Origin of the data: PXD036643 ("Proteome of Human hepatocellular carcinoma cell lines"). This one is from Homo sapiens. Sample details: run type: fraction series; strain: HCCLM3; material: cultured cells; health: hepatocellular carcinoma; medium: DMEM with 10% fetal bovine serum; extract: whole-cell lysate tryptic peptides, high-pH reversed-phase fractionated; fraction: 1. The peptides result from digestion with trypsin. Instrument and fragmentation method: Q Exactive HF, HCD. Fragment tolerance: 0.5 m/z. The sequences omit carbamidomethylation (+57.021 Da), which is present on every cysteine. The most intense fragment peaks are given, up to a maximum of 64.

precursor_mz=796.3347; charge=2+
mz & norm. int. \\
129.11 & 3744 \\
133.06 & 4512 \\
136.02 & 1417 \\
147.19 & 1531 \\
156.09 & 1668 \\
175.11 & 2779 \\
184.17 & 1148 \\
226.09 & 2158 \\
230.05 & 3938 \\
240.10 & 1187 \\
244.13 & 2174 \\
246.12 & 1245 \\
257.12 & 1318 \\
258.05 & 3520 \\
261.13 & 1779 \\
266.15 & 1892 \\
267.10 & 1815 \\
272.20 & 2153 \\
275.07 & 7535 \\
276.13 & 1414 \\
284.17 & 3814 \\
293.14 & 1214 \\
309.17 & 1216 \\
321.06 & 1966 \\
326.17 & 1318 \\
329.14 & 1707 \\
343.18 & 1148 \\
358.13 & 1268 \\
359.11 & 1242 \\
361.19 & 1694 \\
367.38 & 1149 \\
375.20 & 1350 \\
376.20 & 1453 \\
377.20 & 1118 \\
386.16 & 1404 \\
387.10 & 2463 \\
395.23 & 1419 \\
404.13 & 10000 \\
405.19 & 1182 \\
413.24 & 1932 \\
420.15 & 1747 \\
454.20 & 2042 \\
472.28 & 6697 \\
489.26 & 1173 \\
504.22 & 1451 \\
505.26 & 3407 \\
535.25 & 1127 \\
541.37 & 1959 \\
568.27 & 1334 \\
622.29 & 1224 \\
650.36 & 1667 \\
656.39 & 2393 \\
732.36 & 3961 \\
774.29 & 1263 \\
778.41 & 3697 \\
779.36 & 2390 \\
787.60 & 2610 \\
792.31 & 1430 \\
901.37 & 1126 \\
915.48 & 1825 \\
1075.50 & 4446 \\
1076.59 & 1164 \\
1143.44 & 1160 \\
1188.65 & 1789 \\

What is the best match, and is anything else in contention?
CNEICCVDKEHK 0.99

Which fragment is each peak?
ion	m/z
y1-H2O	129.11
a1	133.06
y1	147.19
b2-H2O	257.12
b2-NH3	258.05
y2-H2O	266.15
b2	275.07
y2	284.17
a3	376.20
b3-H2O	386.16
b3-NH3	387.10
y3-H2O	395.23
b3	404.13
b3 M+1	405.19
y3	413.24
a4	489.26
y4	541.37
y5	656.39
precursor-H2O++	787.60
y7	915.48
y8	1075.50
y8 M+1	1076.59
y9	1188.65

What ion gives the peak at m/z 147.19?
At m/z 147.19: y1, corresponding to the last residue (K), charge 1+.

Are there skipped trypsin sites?
1, namely after K9.